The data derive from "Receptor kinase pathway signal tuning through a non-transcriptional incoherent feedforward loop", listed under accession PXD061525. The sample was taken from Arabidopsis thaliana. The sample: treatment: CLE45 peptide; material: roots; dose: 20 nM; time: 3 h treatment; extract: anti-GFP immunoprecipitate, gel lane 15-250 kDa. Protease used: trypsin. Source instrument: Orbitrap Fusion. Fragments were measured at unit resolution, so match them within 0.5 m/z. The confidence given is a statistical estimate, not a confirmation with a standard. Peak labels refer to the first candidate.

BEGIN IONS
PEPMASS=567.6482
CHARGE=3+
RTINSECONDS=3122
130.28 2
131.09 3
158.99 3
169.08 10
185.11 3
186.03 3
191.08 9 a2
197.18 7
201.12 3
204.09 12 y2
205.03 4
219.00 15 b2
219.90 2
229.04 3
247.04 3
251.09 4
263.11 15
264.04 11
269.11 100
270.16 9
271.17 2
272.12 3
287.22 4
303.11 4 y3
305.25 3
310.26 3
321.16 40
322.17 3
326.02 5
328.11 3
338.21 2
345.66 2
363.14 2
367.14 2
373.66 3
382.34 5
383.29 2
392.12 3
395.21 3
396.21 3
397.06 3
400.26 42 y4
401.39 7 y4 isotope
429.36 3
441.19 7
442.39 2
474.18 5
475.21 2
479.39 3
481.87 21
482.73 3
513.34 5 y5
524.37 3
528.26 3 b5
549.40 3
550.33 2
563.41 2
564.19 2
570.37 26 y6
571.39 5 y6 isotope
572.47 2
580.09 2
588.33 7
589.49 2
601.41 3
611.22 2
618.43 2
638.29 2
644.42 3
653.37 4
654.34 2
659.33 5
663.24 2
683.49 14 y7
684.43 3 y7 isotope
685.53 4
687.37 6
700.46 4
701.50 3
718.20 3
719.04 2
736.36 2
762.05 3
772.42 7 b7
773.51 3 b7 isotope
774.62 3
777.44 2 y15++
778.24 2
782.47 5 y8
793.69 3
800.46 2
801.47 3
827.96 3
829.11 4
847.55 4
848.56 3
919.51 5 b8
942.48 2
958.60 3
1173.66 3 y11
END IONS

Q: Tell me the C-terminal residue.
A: The residue is lysine (K).

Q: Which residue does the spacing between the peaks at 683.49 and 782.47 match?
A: Gap 98.98: valine (V), residue mass 99.07.

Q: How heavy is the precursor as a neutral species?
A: Taking the proton mass 1.00728 off the m/z and then multiplying by 3 gives 1699.923 Da.

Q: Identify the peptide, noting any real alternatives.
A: FALPVEDM(+15.99)VLGLPVGK
P(correct): 99%

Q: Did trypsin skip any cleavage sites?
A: No, none.

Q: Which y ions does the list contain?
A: y2, y3, y4, y5, y6, y7, y8, y11 and y15.